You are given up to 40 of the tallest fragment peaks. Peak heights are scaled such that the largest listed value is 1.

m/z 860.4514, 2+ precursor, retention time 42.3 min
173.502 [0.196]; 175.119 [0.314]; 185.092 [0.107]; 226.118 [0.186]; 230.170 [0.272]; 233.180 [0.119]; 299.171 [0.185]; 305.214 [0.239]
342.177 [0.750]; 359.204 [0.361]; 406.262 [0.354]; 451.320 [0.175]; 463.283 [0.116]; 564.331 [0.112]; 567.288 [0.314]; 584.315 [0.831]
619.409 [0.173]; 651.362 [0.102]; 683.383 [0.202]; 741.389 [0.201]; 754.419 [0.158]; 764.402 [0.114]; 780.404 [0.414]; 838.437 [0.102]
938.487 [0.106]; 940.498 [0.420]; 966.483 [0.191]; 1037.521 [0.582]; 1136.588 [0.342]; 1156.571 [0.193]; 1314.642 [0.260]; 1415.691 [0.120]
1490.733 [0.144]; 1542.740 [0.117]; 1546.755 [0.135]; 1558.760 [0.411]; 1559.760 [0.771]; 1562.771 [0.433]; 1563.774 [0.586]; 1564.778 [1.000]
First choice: [TMTpro]-TGTSEWAVPQPSR
Confidence: high, 99%
Lower-ranked matches: none
Formula: C69[13C]7H119N19[15N]2O24
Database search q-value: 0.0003
Stretches of unproven order: P9-Q10, P11-S12
Matched peaks: y1 175.119, internal PS 185.092, internal PQ 226.118, whole tag 305.214, y3-NH3 342.177, y3 359.204, b1 406.262, b2 463.283, b3 564.331, y5-NH3 567.288, y5 584.315, b4 651.362, y6 683.383, y7 754.419, b5 780.404, a6 938.487, y8 940.498, b6 966.483, b7 1037.521, b8 1136.588, y10 1156.571, y12 1314.642

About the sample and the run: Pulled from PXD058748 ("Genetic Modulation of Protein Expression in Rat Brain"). Sample from Rattus norvegicus. Sample details: material: whole brain. Proteolysis: trypsin. Instrument = Orbitrap Fusion; fragmentation = HCD.